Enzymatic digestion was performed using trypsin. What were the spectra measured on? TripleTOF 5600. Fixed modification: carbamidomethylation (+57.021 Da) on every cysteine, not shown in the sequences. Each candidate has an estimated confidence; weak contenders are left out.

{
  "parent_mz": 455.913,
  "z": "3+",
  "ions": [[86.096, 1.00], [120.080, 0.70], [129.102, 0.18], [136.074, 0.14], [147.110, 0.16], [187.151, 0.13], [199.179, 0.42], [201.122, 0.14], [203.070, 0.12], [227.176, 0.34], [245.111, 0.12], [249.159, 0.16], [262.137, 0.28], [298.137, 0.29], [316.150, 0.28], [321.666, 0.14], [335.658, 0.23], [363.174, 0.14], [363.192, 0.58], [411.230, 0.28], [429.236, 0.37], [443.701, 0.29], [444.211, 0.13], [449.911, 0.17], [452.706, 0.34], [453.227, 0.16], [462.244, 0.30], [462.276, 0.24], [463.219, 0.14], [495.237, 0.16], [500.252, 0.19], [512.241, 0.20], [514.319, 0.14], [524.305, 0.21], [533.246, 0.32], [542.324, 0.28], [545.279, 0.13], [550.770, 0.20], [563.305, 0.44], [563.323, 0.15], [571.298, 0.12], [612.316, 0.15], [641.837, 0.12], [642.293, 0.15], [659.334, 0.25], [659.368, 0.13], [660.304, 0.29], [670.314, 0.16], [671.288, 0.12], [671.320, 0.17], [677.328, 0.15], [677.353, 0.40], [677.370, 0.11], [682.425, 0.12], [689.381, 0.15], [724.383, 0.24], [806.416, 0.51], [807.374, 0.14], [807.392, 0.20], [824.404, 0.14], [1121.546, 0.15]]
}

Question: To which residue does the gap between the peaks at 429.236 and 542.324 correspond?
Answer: The residue mass of leucine or isoleucine (L/I) is 113.084, which matches the gap of 113.088.

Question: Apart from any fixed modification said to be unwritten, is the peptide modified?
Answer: No.

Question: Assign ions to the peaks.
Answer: imm(L/I) (86.096); imm(F) (120.080); y3 (363.192); y7-H2O (806.416); y5 (563.305); a2 (199.179); y6 (677.353); b4 (429.236); b2 (227.176); y2 (262.137); b4-H2O (411.230); internal IDS (316.150); b5 (542.324); y6-H2O (659.334); b5-H2O (524.305); y7-NH3 (807.392); y1-H2O (129.102); parent-H2O+++ (449.911); b6 (689.381); y10-H2O (1121.546); internal DSLF (463.219); y7 (824.404); internal SL (201.122); y2-NH3 (245.111)

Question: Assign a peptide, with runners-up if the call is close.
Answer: IIDSLFNTVTDK - very high, 99%

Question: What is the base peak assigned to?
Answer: m/z: 86.096 | Ion: imm(L/I) | Description: the immonium ion of leucine or isoleucine